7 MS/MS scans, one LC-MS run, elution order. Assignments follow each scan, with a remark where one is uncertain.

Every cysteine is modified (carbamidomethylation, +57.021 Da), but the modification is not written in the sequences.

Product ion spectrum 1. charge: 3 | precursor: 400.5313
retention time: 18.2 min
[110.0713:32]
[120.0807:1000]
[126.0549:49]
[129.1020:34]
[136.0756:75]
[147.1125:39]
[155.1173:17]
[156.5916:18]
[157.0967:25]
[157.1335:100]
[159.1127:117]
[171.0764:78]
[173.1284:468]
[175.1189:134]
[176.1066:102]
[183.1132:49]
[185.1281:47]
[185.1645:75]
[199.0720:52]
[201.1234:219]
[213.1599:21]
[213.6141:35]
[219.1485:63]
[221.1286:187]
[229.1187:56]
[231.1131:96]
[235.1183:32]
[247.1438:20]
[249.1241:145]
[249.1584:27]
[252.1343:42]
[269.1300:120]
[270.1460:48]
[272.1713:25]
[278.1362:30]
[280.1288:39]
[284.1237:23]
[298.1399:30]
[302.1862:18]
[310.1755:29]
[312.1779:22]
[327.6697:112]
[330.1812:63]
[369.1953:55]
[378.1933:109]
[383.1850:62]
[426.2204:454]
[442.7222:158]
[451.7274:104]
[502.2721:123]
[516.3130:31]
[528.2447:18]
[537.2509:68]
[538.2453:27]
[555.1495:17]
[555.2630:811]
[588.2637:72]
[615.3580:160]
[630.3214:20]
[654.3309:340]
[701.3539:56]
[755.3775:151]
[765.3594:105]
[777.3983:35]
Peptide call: ES(-18.01)VFTVEGGHR, 55%; or E(-18.01)SVFTVEGGHR, 30%
Same sequence; the site is what is uncertain.
Measured neutral mass: 1198.572 Da
Assigned peaks (first sequence):
[110.0713:32] "imm H"
[120.0807:1000] "imm F"
[126.0549:49] "unassigned"
[129.1020:34] "unassigned"
[136.0756:75] "unassigned"
[147.1125:39] "unassigned"
[155.1173:17] "unassigned"
[156.5916:18] "y2^2"
[157.0967:25] "unassigned"
[157.1335:100] "unassigned"
[159.1127:117] "unassigned"
[171.0764:78] "a2"
[173.1284:468] "int TV-28"
[175.1189:134] "y1"
[176.1066:102] "unassigned"
[183.1132:49] "int TV-18"
[185.1281:47] "unassigned"
[185.1645:75] "unassigned"
[199.0720:52] "b2"
[201.1234:219] "int TV"
[213.1599:21] "unassigned"
[213.6141:35] "y4^2"
[219.1485:63] "int VF-28"
[221.1286:187] "int FT-28"
[229.1187:56] "int VE"
[231.1131:96] "int FT-18"
[235.1183:32] "unassigned"
[247.1438:20] "int VF"
[249.1241:145] "int FT"
[249.1584:27] "unassigned"
[252.1343:42] "unassigned"
[269.1300:120] "y5-18^2"
[270.1460:48] "a3"
[272.1713:25] "unassigned"
[278.1362:30] "y5^2"
[280.1288:39] "b3-18"
[284.1237:23] "unassigned"
[298.1399:30] "b3"
[302.1862:18] "unassigned"
[310.1755:29] "unassigned"
[312.1779:22] "y2"
[327.6697:112] "y6^2"
[330.1812:63] "unassigned"
[369.1953:55] "y3"
[378.1933:109] "y7^2"
[383.1850:62] "unassigned"
[426.2204:454] "y4"
[442.7222:158] "y8-18^2"
[451.7274:104] "y8^2"
[502.2721:123] "unassigned"
[516.3130:31] "unassigned"
[528.2447:18] "b5-18"
[537.2509:68] "y5-18"
[538.2453:27] "unassigned"
[555.1495:17] "unassigned"
[555.2630:811] "y5"
[588.2637:72] "unassigned"
[615.3580:160] "unassigned"
[630.3214:20] "unassigned"
[654.3309:340] "y6"
[701.3539:56] "unassigned"
[755.3775:151] "y7"
[765.3594:105] "unassigned"
[777.3983:35] "unassigned"

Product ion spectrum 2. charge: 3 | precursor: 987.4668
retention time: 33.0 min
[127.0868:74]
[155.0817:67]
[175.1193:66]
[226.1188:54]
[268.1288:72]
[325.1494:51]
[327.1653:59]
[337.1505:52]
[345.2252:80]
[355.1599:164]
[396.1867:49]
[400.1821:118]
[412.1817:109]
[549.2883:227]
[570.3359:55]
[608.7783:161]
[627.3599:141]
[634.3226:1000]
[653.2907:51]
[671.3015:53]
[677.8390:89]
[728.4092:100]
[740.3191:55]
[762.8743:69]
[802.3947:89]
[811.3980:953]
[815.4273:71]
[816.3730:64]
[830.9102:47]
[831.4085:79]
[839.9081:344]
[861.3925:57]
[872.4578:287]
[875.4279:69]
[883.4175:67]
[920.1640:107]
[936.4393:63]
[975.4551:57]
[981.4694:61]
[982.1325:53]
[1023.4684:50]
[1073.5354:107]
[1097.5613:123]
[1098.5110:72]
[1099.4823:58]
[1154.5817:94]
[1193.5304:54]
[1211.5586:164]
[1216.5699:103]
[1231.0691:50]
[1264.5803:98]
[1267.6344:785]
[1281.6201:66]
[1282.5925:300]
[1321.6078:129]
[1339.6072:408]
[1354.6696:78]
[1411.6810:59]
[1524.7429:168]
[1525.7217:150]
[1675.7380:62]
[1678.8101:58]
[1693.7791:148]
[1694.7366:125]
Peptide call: GPTGSP(+15.99)GTSGP(+15.99)P(+15.99)GLAGPP(+15.99)GSP(+15.99)GPQGSTGPQGIR, 70%; or other, 30%
Measured neutral mass: 2959.379 Da
Assigned peaks:
[127.0868:74] "a2"
[155.0817:67] "b2"
[175.1193:66] "y1"
[226.1188:54] "int PQ"
[268.1288:72] "int GPP(+15.99)"
[325.1494:51] "int GPP(+15.99)G"
[327.1653:59] "unassigned"
[337.1505:52] "unassigned"
[345.2252:80] "y3"
[355.1599:164] "int PP(+15.99)GS"
[396.1867:49] "int P(+15.99)GPQ"
[400.1821:118] "b5"
[412.1817:109] "unassigned"
[549.2883:227] "y11^2"
[570.3359:55] "y5"
[608.7783:161] "unassigned"
[627.3599:141] "y6"
[634.3226:1000] "y13^2"
[653.2907:51] "b8-18"
[671.3015:53] "b8"
[677.8390:89] "y14^2"
[728.4092:100] "y7"
[740.3191:55] "b9-18"
[762.8743:69] "y16^2"
[802.3947:89] "y17-18^2"
[811.3980:953] "y17^2"
[815.4273:71] "y8"
[816.3730:64] "unassigned"
[830.9102:47] "y18-18^2"
[831.4085:79] "y18-17^2"
[839.9081:344] "y18^2"
[861.3925:57] "unassigned"
[872.4578:287] "y9"
[875.4279:69] "y19^2"
[883.4175:67] "unassigned"
[920.1640:107] "unassigned"
[936.4393:63] "unassigned"
[975.4551:57] "unassigned"
[981.4694:61] "p-18^3"
[982.1325:53] "unassigned"
[1023.4684:50] "unassigned"
[1073.5354:107] "y23^2"
[1097.5613:123] "y11"
[1098.5110:72] "unassigned"
[1099.4823:58] "unassigned"
[1154.5817:94] "y12"
[1193.5304:54] "b14-18"
[1211.5586:164] "b14"
[1216.5699:103] "unassigned"
[1231.0691:50] "unassigned"
[1264.5803:98] "b15-18"
[1267.6344:785] "y13"
[1281.6201:66] "unassigned"
[1282.5925:300] "b15"
[1321.6078:129] "b16-18"
[1339.6072:408] "b16"
[1354.6696:78] "y14"
[1411.6810:59] "y15"
[1524.7429:168] "y16"
[1525.7217:150] "unassigned"
[1675.7380:62] "b20-18"
[1678.8101:58] "y18"
[1693.7791:148] "b20"
[1694.7366:125] "unassigned"

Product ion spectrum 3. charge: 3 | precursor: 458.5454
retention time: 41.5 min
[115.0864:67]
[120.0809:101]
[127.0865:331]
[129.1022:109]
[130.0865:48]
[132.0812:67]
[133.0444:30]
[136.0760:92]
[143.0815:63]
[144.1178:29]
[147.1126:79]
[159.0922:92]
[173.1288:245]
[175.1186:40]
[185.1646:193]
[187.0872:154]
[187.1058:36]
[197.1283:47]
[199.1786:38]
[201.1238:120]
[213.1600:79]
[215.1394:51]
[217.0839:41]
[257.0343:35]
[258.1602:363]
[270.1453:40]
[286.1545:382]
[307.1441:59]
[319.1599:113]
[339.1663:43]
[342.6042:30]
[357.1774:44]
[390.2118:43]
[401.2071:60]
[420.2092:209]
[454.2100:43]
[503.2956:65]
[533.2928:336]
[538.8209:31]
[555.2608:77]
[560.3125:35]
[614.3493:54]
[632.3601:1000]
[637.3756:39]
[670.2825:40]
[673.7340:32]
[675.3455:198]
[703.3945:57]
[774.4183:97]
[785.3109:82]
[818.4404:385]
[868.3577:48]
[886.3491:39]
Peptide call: SISSITDDTFCK, 99%
Calculated monoisotopic mass: 1372.6180 Da
Mass error: -2.7 ppm
Measured neutral mass: 1372.614 Da
Residues the ladder does not order: S1-I2, S3-I5
Assigned peaks:
[115.0864:67] "unassigned"
[120.0809:101] "imm F"
[127.0865:331] "unassigned"
[129.1022:109] "y1-18"
[130.0865:48] "y1-17"
[132.0812:67] "unassigned"
[133.0444:30] "imm C(cam)"
[136.0760:92] "unassigned"
[143.0815:63] "unassigned"
[144.1178:29] "unassigned"
[147.1126:79] "y1"
[159.0922:92] "unassigned"
[173.1288:245] "a2"
[175.1186:40] "unassigned"
[185.1646:193] "unassigned"
[187.0872:154] "unassigned"
[187.1058:36] "unassigned"
[197.1283:47] "unassigned"
[199.1786:38] "unassigned"
[201.1238:120] "b2"
[213.1600:79] "unassigned"
[215.1394:51] "unassigned"
[217.0839:41] "unassigned"
[257.0343:35] "unassigned"
[258.1602:363] "unassigned"
[270.1453:40] "b3-18"
[286.1545:382] "unassigned"
[307.1441:59] "y2"
[319.1599:113] "unassigned"
[339.1663:43] "unassigned"
[342.6042:30] "unassigned"
[357.1774:44] "b4-18"
[390.2118:43] "unassigned"
[401.2071:60] "unassigned"
[420.2092:209] "unassigned"
[454.2100:43] "y3"
[503.2956:65] "unassigned"
[533.2928:336] "unassigned"
[538.8209:31] "unassigned"
[555.2608:77] "y4"
[560.3125:35] "unassigned"
[614.3493:54] "unassigned"
[632.3601:1000] "unassigned"
[637.3756:39] "unassigned"
[670.2825:40] "y5"
[673.7340:32] "unassigned"
[675.3455:198] "unassigned"
[703.3945:57] "unassigned"
[774.4183:97] "unassigned"
[785.3109:82] "y6"
[818.4404:385] "unassigned"
[868.3577:48] "y7-18"
[886.3491:39] "y7"

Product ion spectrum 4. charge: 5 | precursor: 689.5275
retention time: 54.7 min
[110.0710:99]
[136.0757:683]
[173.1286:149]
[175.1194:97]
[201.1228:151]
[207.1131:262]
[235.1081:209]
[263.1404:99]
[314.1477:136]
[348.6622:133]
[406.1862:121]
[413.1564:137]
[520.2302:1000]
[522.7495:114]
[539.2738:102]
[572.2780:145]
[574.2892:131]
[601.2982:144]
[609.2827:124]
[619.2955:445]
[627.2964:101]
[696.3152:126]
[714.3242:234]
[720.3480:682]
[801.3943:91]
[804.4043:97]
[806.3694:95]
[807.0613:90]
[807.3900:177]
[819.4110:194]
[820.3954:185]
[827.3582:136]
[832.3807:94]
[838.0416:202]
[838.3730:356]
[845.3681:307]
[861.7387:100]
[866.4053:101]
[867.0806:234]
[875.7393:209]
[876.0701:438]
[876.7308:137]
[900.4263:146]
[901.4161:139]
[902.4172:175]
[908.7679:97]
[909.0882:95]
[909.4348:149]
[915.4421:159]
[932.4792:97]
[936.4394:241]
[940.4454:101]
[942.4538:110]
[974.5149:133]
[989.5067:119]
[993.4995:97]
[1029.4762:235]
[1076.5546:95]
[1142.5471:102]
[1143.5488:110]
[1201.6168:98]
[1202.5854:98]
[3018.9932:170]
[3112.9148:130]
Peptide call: HGM(+15.99)ALTSMYQNSNIQIHHYPN(+0.98)GIVTVNCAR, 80%; or other, 20%
Measured neutral mass: 3442.601 Da
Assigned peaks:
[110.0710:99] "imm H"
[136.0757:683] "imm Y"
[173.1286:149] "int VT-28"
[175.1194:97] "y1"
[201.1228:151] "int VT"
[207.1131:262] "unassigned"
[235.1081:209] "unassigned"
[263.1404:99] "unassigned"
[314.1477:136] "b6^2"
[348.6622:133] "b7-18^2"
[406.1862:121] "y3"
[413.1564:137] "b4"
[520.2302:1000] "y4"
[522.7495:114] "unassigned"
[539.2738:102] "unassigned"
[572.2780:145] "unassigned"
[574.2892:131] "unassigned"
[601.2982:144] "y11^2"
[609.2827:124] "b6-18"
[619.2955:445] "y5"
[627.2964:101] "b6"
[696.3152:126] "b7-18"
[714.3242:234] "b7"
[720.3480:682] "y6"
[801.3943:91] "y7-18"
[804.4043:97] "unassigned"
[806.3694:95] "unassigned"
[807.0613:90] "unassigned"
[807.3900:177] "unassigned"
[819.4110:194] "y7"
[820.3954:185] "unassigned"
[827.3582:136] "b8-18"
[832.3807:94] "unassigned"
[838.0416:202] "b22^3"
[838.3730:356] "b15-17^2"
[845.3681:307] "b8"
[861.7387:100] "unassigned"
[866.4053:101] "unassigned"
[867.0806:234] "y22^3"
[875.7393:209] "b23^3"
[876.0701:438] "b23^3 iso1"
[876.7308:137] "unassigned"
[900.4263:146] "unassigned"
[901.4161:139] "unassigned"
[902.4172:175] "unassigned"
[908.7679:97] "b24^3"
[909.0882:95] "unassigned"
[909.4348:149] "unassigned"
[915.4421:159] "unassigned"
[932.4792:97] "unassigned"
[936.4394:241] "unassigned"
[940.4454:101] "unassigned"
[942.4538:110] "b25^3"
[974.5149:133] "unassigned"
[989.5067:119] "y9"
[993.4995:97] "unassigned"
[1029.4762:235] "unassigned"
[1076.5546:95] "unassigned"
[1142.5471:102] "unassigned"
[1143.5488:110] "unassigned"
[1201.6168:98] "y11"
[1202.5854:98] "unassigned"
[3018.9932:170] "unassigned"
[3112.9148:130] "unassigned"

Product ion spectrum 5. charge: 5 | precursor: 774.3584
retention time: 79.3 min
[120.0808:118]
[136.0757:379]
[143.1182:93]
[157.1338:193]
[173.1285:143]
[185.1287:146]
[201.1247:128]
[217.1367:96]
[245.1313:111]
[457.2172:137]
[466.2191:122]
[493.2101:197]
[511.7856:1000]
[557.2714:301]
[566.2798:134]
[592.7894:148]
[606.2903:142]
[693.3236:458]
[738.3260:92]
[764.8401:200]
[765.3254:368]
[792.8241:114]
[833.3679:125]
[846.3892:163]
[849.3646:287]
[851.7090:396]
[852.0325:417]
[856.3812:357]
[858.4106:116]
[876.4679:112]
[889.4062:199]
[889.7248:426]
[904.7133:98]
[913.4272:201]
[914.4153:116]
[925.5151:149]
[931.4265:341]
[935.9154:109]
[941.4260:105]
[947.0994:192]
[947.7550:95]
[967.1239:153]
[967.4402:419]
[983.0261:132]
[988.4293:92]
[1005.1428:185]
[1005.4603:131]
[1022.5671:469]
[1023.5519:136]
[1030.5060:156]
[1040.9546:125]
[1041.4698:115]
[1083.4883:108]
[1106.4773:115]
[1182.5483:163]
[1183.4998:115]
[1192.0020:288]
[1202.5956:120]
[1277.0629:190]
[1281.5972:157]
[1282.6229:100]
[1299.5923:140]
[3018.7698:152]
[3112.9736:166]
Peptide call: ALCDRDVTVTAIGIGDMFHETHESENLYSIACDK, 90%
Calculated monoisotopic mass: 3866.7550 Da
Mass error: +0.2 ppm
Measured neutral mass: 3866.756 Da
Residues the ladder does not order: A1-L2, C3-T8, G13-I14, G15-E23, S24-L27, A31-K34
Assigned peaks:
[120.0808:118] "imm F"
[136.0757:379] "imm Y"
[143.1182:93] "unassigned"
[157.1338:193] "a2"
[173.1285:143] "int VT-28"
[185.1287:146] "b2"
[201.1247:128] "int VT"
[217.1367:96] "unassigned"
[245.1313:111] "unassigned"
[457.2172:137] "b8-18^2"
[466.2191:122] "b8^2"
[493.2101:197] "y4"
[511.7856:1000] "unassigned"
[557.2714:301] "b10-18^2"
[566.2798:134] "b10^2"
[592.7894:148] "b11-18^2"
[606.2903:142] "y5"
[693.3236:458] "y6"
[738.3260:92] "unassigned"
[764.8401:200] "unassigned"
[765.3254:368] "unassigned"
[792.8241:114] "unassigned"
[833.3679:125] "unassigned"
[846.3892:163] "unassigned"
[849.3646:287] "unassigned"
[851.7090:396] "y22^3"
[852.0325:417] "unassigned"
[856.3812:357] "y7"
[858.4106:116] "unassigned"
[876.4679:112] "unassigned"
[889.4062:199] "y23^3"
[889.7248:426] "unassigned"
[904.7133:98] "unassigned"
[913.4272:201] "b8-18"
[914.4153:116] "b8-17"
[925.5151:149] "unassigned"
[931.4265:341] "b8"
[935.9154:109] "unassigned"
[941.4260:105] "unassigned"
[947.0994:192] "unassigned"
[947.7550:95] "unassigned"
[967.1239:153] "unassigned"
[967.4402:419] "unassigned"
[983.0261:132] "unassigned"
[988.4293:92] "unassigned"
[1005.1428:185] "unassigned"
[1005.4603:131] "unassigned"
[1022.5671:469] "unassigned"
[1023.5519:136] "unassigned"
[1030.5060:156] "b9"
[1040.9546:125] "unassigned"
[1041.4698:115] "unassigned"
[1083.4883:108] "unassigned"
[1106.4773:115] "unassigned"
[1182.5483:163] "unassigned"
[1183.4998:115] "y20-17^2"
[1192.0020:288] "y20^2"
[1202.5956:120] "b11"
[1277.0629:190] "y22^2"
[1281.5972:157] "y11-18"
[1282.6229:100] "unassigned"
[1299.5923:140] "y11"
[3018.7698:152] "unassigned"
[3112.9736:166] "unassigned"

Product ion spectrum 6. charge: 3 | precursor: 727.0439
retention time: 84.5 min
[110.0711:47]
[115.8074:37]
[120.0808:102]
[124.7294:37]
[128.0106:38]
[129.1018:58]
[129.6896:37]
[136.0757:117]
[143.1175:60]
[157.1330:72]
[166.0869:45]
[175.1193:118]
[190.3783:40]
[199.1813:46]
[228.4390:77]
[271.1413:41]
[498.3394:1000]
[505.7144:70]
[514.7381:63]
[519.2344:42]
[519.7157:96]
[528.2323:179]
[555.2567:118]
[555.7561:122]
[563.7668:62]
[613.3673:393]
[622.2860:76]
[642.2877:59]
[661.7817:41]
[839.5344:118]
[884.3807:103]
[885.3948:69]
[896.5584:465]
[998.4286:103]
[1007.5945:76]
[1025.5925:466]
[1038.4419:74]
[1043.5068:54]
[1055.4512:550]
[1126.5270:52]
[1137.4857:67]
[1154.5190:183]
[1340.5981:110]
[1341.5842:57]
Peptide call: ALGNHEFDNGVEGLIDPLLR, 99%
Calculated monoisotopic mass: 2178.1069 Da
Mass error: +1.3 ppm
Measured neutral mass: 2178.110 Da
Residues the ladder does not order: A1-E6, F7-D8, P17-L19
Assigned peaks:
[110.0711:47] "imm H"
[115.8074:37] "unassigned"
[120.0808:102] "imm F"
[124.7294:37] "unassigned"
[128.0106:38] "unassigned"
[129.1018:58] "unassigned"
[129.6896:37] "unassigned"
[136.0757:117] "unassigned"
[143.1175:60] "unassigned"
[157.1330:72] "a2"
[166.0869:45] "unassigned"
[175.1193:118] "y1"
[190.3783:40] "unassigned"
[199.1813:46] "unassigned"
[228.4390:77] "unassigned"
[271.1413:41] "int NGV"
[498.3394:1000] "y4"
[505.7144:70] "unassigned"
[514.7381:63] "unassigned"
[519.2344:42] "b10-18^2"
[519.7157:96] "b10-17^2"
[528.2323:179] "b10^2"
[555.2567:118] "unassigned"
[555.7561:122] "unassigned"
[563.7668:62] "unassigned"
[613.3673:393] "y5"
[622.2860:76] "b6"
[642.2877:59] "b12^2"
[661.7817:41] "b13-18^2"
[839.5344:118] "y7"
[884.3807:103] "b8"
[885.3948:69] "unassigned"
[896.5584:465] "y8"
[998.4286:103] "b9"
[1007.5945:76] "y9-18"
[1025.5925:466] "y9"
[1038.4419:74] "b10-17"
[1043.5068:54] "unassigned"
[1055.4512:550] "b10"
[1126.5270:52] "a11"
[1137.4857:67] "b11-17"
[1154.5190:183] "b11"
[1340.5981:110] "b13"
[1341.5842:57] "unassigned"

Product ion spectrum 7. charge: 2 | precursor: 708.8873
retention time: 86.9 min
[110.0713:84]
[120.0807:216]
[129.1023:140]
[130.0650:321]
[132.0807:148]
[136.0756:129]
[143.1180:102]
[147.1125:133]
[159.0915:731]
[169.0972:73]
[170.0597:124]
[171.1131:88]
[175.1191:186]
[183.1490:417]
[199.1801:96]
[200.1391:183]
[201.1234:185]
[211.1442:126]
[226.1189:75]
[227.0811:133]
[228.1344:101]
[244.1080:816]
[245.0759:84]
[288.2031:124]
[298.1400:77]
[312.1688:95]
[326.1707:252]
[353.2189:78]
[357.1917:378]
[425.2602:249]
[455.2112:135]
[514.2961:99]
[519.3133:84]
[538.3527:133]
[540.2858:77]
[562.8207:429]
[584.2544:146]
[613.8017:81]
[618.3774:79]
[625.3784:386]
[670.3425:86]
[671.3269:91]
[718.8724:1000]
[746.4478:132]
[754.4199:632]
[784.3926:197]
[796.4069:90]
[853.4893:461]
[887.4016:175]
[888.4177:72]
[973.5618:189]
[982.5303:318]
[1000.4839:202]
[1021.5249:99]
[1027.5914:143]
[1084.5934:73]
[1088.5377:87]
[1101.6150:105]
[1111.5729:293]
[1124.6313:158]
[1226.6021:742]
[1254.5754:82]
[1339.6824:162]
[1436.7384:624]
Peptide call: DSIQNLQVALTSK, 85%; or other, 15%
Calculated monoisotopic mass: 1415.7620 Da
Mass error: -1.4 ppm
Measured neutral mass: 1415.760 Da
Residues the ladder does not order: D1-I3, N5-L6, A9-S12
Assigned peaks:
[110.0713:84] "unassigned"
[120.0807:216] "unassigned"
[129.1023:140] "y1-18"
[130.0650:321] "unassigned"
[132.0807:148] "unassigned"
[136.0756:129] "unassigned"
[143.1180:102] "unassigned"
[147.1125:133] "y1"
[159.0915:731] "unassigned"
[169.0972:73] "unassigned"
[170.0597:124] "unassigned"
[171.1131:88] "unassigned"
[175.1191:186] "unassigned"
[183.1490:417] "unassigned"
[199.1801:96] "unassigned"
[200.1391:183] "unassigned"
[201.1234:185] "unassigned"
[211.1442:126] "unassigned"
[226.1189:75] "unassigned"
[227.0811:133] "unassigned"
[228.1344:101] "unassigned"
[244.1080:816] "unassigned"
[245.0759:84] "unassigned"
[288.2031:124] "unassigned"
[298.1400:77] "b3-18"
[312.1688:95] "unassigned"
[326.1707:252] "unassigned"
[353.2189:78] "unassigned"
[357.1917:378] "unassigned"
[425.2602:249] "unassigned"
[455.2112:135] "unassigned"
[514.2961:99] "unassigned"
[519.3133:84] "y5"
[538.3527:133] "unassigned"
[540.2858:77] "unassigned"
[562.8207:429] "unassigned"
[584.2544:146] "unassigned"
[613.8017:81] "unassigned"
[618.3774:79] "y6"
[625.3784:386] "unassigned"
[670.3425:86] "unassigned"
[671.3269:91] "b6"
[718.8724:1000] "unassigned"
[746.4478:132] "y7"
[754.4199:632] "unassigned"
[784.3926:197] "unassigned"
[796.4069:90] "unassigned"
[853.4893:461] "unassigned"
[887.4016:175] "unassigned"
[888.4177:72] "unassigned"
[973.5618:189] "y9"
[982.5303:318] "unassigned"
[1000.4839:202] "unassigned"
[1021.5249:99] "unassigned"
[1027.5914:143] "unassigned"
[1084.5934:73] "y10-17"
[1088.5377:87] "unassigned"
[1101.6150:105] "y10"
[1111.5729:293] "unassigned"
[1124.6313:158] "unassigned"
[1226.6021:742] "unassigned"
[1254.5754:82] "unassigned"
[1339.6824:162] "unassigned"
[1436.7384:624] "unassigned"

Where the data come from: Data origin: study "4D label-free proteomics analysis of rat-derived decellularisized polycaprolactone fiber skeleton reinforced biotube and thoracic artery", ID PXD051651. This sample is of Rattus norvegicus origin. Decellularized scaffolds trypsin-digested; peptides separated on EASY-nLC 1000 nano-UHPLC, NSI ionization, analysed label-free (4D) on Orbitrap Exploris 480. The digest was prepared with trypsin. Note that fragmentation was by HCD.